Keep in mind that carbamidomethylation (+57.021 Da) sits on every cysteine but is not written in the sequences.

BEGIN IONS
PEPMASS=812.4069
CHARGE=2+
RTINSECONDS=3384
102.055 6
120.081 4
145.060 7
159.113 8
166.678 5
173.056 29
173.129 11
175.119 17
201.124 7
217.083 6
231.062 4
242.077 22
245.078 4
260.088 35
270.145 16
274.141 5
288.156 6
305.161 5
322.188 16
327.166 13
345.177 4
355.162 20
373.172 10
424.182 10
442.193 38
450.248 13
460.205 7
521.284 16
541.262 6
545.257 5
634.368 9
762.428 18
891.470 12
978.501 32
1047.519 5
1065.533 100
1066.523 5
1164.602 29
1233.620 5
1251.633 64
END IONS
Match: [Carbamyl]-ESISVSSEQLAQFR (near certain)
Matched intensity: 91% | Bond coverage: 13 of 13 | From protein: Carbonic anhydrase 1 (CA1, P00915) | Neutral mass: 1622.799 Da
Peak annotations:
mz,ion
175.119,y1
322.188,y2
450.248,y3
521.284,y4
634.368,y5
762.428,y6
891.470,y7
978.501,y8
1065.533,y9
1164.602,y10
1251.633,y11
173.056,b1
260.088,b2
373.172,b3
460.205,b4
305.161,y2-17
1047.519,y9-18
1233.620,y11-18
242.077,b2-18
355.162,b3-18
442.193,b4-18
541.262,b5-18
145.060,a1
345.177,a3
173.129,internal SI-28
201.124,internal SI
217.083,internal SE
270.145,internal SIS-18
274.141,internal SVS
288.156,internal SIS
102.055,imm. E
120.081,imm. F

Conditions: The sample was obtained from Homo sapiens. Conditions of this sample: clinical group: histologically normal; time: adult; material: kidney; extract: basic reversed-phase peptide fractionation; method: basic reversed-phase fractionation, LTQ Orbitrap Velos; fraction: 06. The sample was digested using trypsin. Frag. method: HCD.